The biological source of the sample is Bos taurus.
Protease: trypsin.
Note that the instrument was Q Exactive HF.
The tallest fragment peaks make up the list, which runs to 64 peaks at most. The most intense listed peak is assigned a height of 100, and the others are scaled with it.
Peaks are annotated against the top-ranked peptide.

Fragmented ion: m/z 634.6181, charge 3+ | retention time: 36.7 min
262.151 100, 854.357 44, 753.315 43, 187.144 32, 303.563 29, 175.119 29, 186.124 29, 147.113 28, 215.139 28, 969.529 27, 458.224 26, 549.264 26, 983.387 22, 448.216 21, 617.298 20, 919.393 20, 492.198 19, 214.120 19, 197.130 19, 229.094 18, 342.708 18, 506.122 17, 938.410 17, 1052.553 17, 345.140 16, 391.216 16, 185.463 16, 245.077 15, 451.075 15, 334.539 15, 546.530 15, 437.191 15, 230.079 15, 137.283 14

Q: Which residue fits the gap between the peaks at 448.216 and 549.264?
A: The residue mass of threonine (T) is 101.048, which matches the gap of 101.048.

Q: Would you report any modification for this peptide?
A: Yes, list propionamide on C7, oxidation on M9 and oxidation on M12.

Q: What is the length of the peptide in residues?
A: The peptide has 17 residues.

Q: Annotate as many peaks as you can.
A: y1 +R 175.119; y2 +S 262.151; y4 +AD 448.216; y5 +T 549.264; y7 +GM[Oxidation] 753.315; y8 +T 854.357; b2 +IT 215.139; b4 +EN 458.224; y9-H2O 983.387; y9-H2O^2 492.198; b2-H2O 197.130; a2 187.144; internal TEN 345.140

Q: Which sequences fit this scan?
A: ITENIGC[Propionamide]VM[Oxidation]TGM[Oxidation]TADSR (prob. 99%)